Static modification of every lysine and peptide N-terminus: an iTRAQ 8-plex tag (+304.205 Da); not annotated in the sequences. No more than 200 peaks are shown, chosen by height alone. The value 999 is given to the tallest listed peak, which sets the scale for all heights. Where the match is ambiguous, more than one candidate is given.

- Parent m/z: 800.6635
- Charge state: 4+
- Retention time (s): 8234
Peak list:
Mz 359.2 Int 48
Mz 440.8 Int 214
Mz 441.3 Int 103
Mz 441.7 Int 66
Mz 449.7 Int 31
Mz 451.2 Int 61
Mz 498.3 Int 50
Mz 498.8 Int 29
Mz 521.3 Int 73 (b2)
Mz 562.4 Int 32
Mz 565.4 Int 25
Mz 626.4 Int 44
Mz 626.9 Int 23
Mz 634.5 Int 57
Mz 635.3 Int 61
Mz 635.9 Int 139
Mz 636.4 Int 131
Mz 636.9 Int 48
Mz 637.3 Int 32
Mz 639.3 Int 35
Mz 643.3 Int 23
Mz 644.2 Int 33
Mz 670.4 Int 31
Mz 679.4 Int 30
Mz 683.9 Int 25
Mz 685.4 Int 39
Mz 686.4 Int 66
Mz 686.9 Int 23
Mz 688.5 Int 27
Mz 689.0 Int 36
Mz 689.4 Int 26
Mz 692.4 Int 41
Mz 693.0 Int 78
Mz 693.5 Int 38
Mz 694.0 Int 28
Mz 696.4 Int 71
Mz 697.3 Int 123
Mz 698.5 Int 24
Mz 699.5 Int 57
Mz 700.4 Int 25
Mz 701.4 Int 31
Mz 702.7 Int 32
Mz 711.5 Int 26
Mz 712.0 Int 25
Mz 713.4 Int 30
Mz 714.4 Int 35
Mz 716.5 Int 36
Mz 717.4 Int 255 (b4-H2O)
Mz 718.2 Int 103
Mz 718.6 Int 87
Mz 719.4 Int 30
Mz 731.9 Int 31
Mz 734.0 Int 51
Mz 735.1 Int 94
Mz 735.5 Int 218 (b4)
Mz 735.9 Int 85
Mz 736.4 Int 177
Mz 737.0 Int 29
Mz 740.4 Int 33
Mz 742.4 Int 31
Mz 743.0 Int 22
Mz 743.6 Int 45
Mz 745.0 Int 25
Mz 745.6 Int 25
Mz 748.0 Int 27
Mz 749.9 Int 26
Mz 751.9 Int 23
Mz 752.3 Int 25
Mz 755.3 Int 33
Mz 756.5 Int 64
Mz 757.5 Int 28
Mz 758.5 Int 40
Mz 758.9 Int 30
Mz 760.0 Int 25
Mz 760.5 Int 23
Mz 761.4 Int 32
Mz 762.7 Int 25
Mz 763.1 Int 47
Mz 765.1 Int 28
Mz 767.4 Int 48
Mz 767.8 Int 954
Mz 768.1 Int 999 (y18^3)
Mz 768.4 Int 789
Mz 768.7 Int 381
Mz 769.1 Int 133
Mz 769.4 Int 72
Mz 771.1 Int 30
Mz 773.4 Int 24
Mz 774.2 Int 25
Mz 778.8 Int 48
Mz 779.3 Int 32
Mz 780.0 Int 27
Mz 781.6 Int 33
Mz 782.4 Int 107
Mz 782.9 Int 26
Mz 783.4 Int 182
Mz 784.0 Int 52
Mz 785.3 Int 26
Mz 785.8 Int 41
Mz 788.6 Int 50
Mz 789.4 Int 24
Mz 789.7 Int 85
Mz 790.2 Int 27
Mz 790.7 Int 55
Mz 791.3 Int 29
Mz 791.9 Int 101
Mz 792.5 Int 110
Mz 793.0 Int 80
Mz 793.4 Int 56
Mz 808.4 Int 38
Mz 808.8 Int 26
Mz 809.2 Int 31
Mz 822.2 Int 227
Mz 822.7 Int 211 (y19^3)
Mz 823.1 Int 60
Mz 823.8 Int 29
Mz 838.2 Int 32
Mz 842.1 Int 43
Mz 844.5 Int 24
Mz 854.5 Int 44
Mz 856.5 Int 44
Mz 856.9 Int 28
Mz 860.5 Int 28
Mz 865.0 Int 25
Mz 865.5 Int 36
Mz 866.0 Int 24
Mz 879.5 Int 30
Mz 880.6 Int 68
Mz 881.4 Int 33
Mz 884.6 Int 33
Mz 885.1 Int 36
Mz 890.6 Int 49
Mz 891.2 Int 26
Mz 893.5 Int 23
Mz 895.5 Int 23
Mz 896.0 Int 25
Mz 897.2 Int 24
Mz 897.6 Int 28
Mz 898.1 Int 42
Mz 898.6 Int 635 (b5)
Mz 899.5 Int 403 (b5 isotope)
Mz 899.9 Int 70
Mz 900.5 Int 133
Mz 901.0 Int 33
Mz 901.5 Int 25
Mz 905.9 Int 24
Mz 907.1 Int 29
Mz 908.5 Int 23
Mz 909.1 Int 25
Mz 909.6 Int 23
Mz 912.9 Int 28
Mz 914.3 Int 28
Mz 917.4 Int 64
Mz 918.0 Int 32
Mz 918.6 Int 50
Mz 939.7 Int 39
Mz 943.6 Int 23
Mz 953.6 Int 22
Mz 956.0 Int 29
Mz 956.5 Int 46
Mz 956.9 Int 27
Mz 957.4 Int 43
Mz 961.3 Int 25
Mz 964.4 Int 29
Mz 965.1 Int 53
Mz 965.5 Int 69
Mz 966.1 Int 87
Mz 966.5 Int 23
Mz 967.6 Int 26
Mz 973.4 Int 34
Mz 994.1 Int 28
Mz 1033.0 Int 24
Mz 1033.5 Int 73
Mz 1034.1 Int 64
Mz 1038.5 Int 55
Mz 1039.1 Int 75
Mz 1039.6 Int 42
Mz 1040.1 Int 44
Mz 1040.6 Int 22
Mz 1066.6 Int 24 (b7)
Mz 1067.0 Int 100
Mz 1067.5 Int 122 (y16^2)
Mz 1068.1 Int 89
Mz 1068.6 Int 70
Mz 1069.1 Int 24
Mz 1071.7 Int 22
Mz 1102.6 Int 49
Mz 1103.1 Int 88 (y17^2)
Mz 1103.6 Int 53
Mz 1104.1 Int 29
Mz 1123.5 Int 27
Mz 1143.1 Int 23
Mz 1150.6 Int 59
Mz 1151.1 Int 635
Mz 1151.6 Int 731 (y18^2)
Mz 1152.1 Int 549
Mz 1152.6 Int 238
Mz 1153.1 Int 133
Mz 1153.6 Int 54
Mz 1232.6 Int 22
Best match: TDITYPAGFMDVISIDKTGEN[Deamidated]FR
How sure: 0.80
Other possibilities: TDITYPAGFMDVISIDKTGENFR[Deamidated] (0.05)
Too few site-determining ions to place the modification firmly.
Protein: Small ribosomal subunit protein eS4 (Rps4x, P62703)
Residues: 78-100
Protein's organism: Rattus norvegicus

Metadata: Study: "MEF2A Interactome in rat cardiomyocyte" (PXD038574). The sample was taken from Rattus norvegicus. Conditions of this sample: strain: Sprague Dawley; material: primary neonatal cardiomyocytes; treatment: anti-Flag immunoprecipitation; medium: DMEM/F12 with 10% fetal bovine serum; mixed conditions: 3 Flag-MEF2A transfected and 3 non-transfected control IPs. Proteolysis: trypsin. MS/MS on Orbitrap Fusion, fragmentation by CID. MS2 resolution: low (0.5 m/z tolerance).